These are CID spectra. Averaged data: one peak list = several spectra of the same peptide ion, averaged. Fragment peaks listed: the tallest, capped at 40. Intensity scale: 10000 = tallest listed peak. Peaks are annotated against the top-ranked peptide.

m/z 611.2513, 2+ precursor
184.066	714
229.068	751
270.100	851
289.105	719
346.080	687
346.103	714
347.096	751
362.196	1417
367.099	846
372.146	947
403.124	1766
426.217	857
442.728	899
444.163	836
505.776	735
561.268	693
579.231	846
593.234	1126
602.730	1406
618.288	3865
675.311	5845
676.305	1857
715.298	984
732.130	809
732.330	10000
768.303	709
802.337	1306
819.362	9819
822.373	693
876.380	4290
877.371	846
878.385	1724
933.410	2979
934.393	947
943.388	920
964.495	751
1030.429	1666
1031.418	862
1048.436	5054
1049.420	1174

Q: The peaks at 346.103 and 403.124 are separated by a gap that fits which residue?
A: The distance between the peaks is 57.021, which fits the residue mass of glycine (G), 57.021.

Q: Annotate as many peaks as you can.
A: 561.268 = y4+ | 618.288 = y5+ | 675.311 = y6+ | 732.330 = y7+ | 819.362 = y8+ | 876.380 = y9+ | 933.410 = y10+ | 1048.436 = y11+ | 346.103 = b3+ | 403.124 = b4+ | 715.298 = y7-NH3+ | 802.337 = y8-NH3+ | 1030.429 = y11-H2O+ | 1031.418 = y11-NH3+ | 602.730 = p-NH3++ | 676.305 = y6+ isotope | 877.371 = y9+ isotope

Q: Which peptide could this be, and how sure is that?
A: [Acetyl]-MDGGSGGGEAWR (very strong, 99%)

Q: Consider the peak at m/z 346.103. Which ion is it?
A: m/z 346.103, ion b3+, the first 3 residues (MDG), charge 1+.

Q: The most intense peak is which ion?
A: m/z 732.330 is identified as y7+, representing the last 7 residues (GGGEAWR), charge 1+.